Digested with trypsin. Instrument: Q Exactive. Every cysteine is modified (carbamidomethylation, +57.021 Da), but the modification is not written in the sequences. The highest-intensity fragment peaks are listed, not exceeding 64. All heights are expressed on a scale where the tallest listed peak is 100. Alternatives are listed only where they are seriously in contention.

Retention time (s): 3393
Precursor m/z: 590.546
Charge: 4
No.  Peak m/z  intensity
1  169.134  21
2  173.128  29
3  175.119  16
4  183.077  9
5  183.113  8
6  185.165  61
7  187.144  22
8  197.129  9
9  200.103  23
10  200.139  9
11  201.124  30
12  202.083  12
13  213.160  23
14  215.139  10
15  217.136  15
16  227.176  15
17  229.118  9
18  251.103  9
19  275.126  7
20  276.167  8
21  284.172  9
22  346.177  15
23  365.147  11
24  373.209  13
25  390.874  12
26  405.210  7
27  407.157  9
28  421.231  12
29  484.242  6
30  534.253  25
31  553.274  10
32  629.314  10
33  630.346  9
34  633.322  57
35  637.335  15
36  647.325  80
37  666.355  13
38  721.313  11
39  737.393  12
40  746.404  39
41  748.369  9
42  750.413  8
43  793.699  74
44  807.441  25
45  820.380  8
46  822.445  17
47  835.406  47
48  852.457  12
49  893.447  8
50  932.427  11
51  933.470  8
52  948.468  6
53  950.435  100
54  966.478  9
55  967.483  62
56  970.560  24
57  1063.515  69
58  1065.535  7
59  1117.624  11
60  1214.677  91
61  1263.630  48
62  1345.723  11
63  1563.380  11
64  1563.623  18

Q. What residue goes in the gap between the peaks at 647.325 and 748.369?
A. A gap of 101.044 fits threonine (T), residue mass 101.048.

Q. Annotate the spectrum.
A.
- 185.165: a2
- 213.160: b2
- 284.172: y2
- 365.147: int. SNY
- 407.157: int. NYE
- 421.231: y3
- 629.314: y5-H2O
- 647.325: y5
- 748.369: y6
- 820.380: b7
- 835.406: y7
- 932.427: y8-H2O
- 933.470: b8
- 950.435: y8
- 1063.515: y9
- 1263.630: y11

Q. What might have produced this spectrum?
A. VISNYENLYSLIDSTPEHHK
Chance of being right: 99%

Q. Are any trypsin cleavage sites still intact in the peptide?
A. No, none.

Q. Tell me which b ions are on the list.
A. b2, b7 and b8.